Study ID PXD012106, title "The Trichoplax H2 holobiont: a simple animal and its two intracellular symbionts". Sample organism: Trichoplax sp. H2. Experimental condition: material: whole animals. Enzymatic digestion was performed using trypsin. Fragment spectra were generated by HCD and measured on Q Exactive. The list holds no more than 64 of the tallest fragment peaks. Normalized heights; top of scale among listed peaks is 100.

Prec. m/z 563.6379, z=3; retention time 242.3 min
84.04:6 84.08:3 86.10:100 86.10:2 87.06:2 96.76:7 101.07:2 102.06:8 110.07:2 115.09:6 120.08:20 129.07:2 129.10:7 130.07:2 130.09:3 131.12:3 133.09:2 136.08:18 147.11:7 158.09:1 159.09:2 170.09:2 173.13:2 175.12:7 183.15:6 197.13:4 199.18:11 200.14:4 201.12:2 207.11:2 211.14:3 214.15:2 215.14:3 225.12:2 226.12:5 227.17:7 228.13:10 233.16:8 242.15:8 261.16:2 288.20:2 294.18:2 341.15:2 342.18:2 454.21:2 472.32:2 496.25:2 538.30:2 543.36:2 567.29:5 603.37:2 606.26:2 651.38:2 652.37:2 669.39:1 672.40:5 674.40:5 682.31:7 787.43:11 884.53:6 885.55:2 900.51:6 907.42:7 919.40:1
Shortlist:
1. LTINNLIPQDAGTYR [near certain, 99%]
PTMs: none
Precursor error: +1.5 ppm
Cleavages seen: 7 of 14
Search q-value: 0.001
Measured neutral mass: 1687.892 Da
Residues whose order the peaks leave open: L1-T2, I3-L6, P8-Q9, G12-Y14
Marked peaks:
- 84.04: Q-NH3 immonium
- 86.10: L/I immonium
- 87.06: N immonium
- 101.07: Q immonium
- 129.07: internal AG
- 136.08: Y immonium
- 158.09: y(1)-NH3
- 175.12: y(1)
- 183.15: internal IP-CO
- 197.13: b(2)-H2O
- 199.18: internal LI-CO
- 211.14: internal IP
- 215.14: b(2)
- 226.12: internal PQ
- 227.17: internal LI
- 341.15: internal PQD
- 454.21: y(8) 2+
- 496.25: y(4)
- 538.30: b(5)-H2O
- 567.29: y(5)
- 651.38: b(6)-H2O
- 652.37: b(6)-NH3
- 669.39: b(6)
- 682.31: y(6)
- 907.42: y(8)
Probably co-isolated: GGIIDEAALLR, 2+, precursor 564.32. Ions: b(3) 228.13, y(2) 288.20, y(4) 472.32, y(5) 543.36, y(6) 672.40, y(7) 787.43, y(8) 900.51